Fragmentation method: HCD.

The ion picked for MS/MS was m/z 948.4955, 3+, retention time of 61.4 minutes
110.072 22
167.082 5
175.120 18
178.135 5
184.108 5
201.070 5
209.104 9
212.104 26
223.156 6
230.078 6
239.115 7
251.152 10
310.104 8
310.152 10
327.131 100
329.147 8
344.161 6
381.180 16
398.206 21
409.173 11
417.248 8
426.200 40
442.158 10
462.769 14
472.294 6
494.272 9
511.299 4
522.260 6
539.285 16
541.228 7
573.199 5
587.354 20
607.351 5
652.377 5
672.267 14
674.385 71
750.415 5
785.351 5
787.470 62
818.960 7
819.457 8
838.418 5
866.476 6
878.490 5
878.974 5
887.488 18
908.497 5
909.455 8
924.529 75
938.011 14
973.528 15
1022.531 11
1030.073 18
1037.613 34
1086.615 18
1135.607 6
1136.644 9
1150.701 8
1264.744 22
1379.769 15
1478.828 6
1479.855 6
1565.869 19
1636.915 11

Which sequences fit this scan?
1. MDPNDVILATHASVDNLLHLSGLLER - 0.99

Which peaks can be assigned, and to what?
175.120 [y1] | 417.248 [y3] | 587.354 [y5] | 674.385 [y6] | 787.470 [y7] | 924.529 [y8] | 462.769 [y8 2+] | 1037.613 [y9] | 1150.701 [y10] | 1264.744 [y11] | 1379.769 [y12] | 1478.828 [y13] | 1565.869 [y14] | 1636.915 [y15] | 818.960 [y15 2+] | 887.488 [y16 2+] | 938.011 [y17 2+] | 973.528 [y18 2+] | 1030.073 [y19 2+] | 1086.615 [y20 2+] | 866.476 [y24 3+] | 573.199 [b5] | 672.267 [b6] | 785.351 [b7] | 878.490 [y16-H2O 2+] | 878.974 [y16-NH3 2+] | 184.108 [internal-PN-CO] | 209.104 [internal-HA] | 212.104 [internal-PN] | 223.156 [internal-LH-CO] | 230.078 [internal-ND] | 239.115 [internal-TH] | 251.152 [internal-LH] | 310.152 [internal-ATH] | 327.131 [internal-DPN] | 329.147 [internal-NDV] | 426.200 [internal-PNDV] | 442.158 [internal-DPND] | 539.285 [internal-PNDVI] | 110.072 [immonium H] | 819.457 [y15 2+ 13C]